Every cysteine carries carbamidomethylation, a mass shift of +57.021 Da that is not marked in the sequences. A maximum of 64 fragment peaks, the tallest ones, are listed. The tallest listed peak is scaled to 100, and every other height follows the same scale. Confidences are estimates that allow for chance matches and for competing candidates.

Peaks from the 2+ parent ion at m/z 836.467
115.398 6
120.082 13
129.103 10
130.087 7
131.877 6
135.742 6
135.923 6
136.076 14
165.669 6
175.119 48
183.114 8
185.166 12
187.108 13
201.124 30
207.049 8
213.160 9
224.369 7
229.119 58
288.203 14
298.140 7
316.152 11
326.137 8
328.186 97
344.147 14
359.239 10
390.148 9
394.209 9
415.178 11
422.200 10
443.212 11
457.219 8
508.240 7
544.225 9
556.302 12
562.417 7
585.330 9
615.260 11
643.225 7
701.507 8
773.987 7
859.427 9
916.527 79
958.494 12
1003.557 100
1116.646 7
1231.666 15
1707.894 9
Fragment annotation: 175.119: y1 | 288.203: y2 | 359.239: y3 | 916.527: y8 | 1003.557: y9 | 1116.646: y10 | 1231.666: y11 | 229.119: b2 | 328.186: b3 | 556.302: b5 | 201.124: a2 | 185.166: VL-CO internal | 213.160: VL internal | 298.140: DIS-H2O internal | 316.152: DIS internal | 443.212: DVLD internal | 120.082: immonium F
Peptide call: LDVLDISPIFAEAIR - 99%
Formula: C77H126N18O23
Share of listed intensity explained: 67%
Backbone bonds with an ion: 9 of 14
Neutral mass: 1670.919 Da

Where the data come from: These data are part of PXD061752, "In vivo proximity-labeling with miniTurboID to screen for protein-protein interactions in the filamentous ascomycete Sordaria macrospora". The biological material was derived from Sordaria macrospora. Recorded for this sample: material: mycelium, biotin affinity-enriched proteins; medium: Biomalt maize medium. The digestion used trypsin. The mass spectrometer used for acquisition was Q Exactive HF. The peak lists were processed by MaxQuant, which moves fragments of known charge to their 1+ m/z.